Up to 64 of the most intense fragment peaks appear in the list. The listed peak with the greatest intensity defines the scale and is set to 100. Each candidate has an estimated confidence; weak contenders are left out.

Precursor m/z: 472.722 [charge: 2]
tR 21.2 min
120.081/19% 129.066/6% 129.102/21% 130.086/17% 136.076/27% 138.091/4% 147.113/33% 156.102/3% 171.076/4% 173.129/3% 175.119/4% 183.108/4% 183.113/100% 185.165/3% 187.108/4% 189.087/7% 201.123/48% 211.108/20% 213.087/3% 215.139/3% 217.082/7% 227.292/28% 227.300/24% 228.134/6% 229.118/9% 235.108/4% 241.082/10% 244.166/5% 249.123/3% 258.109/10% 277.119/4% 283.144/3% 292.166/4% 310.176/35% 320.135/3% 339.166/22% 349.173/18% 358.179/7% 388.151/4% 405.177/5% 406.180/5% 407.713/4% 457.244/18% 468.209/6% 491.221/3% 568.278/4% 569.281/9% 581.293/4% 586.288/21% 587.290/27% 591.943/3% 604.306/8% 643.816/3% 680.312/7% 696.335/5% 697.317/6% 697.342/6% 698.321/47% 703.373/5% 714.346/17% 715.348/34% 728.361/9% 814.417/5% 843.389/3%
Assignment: TDFSSYPK (0.80)
Measured neutral mass: 943.429 Da
Ions assigned: 147.113: y1, 244.166: y2, 581.293: y5, 728.361: y6, 843.389: y7, 217.082: b2, 129.102: y1-H2O, 130.086: y1-NH3, 189.087: a2, 120.081: immonium F, 136.076: immonium Y

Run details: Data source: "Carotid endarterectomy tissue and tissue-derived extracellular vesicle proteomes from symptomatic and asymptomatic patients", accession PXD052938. The biological source of the sample is Homo sapiens. Digestion protease: trypsin. Note that the data were acquired on Orbitrap Exploris 480 with HCD fragmentation.